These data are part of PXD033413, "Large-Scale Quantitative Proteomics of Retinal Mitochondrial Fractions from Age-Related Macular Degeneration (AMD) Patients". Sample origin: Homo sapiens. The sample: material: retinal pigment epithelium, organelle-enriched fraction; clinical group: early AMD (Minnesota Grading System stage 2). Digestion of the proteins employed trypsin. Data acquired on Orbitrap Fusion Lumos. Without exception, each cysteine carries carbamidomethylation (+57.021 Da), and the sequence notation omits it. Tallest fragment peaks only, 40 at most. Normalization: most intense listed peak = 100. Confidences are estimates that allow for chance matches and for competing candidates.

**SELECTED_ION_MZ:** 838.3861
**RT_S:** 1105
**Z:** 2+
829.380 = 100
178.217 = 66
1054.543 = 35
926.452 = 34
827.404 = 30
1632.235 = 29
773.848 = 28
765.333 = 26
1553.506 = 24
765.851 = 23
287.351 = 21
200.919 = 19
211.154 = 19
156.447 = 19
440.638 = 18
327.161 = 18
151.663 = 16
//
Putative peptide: EPEEHQVEEEHRK 0.90
Modified residues: none
Formula: C69H106N22O27
Calculated mass: 1674.7598 Da
Precursor error: -1.3 ppm
Bond coverage: 4 of 12
Protein's organism: Homo sapiens
Order not shown by the fragments: E1-H5, E8-R12
Labelled peaks:
| m/z | ion |
|---|---|
| 765.333 | b12(2+) |
| 827.404 | y6 |
| 829.380 | parent-H2O(2+) |
| 926.452 | y7 |
| 1054.543 | y8 |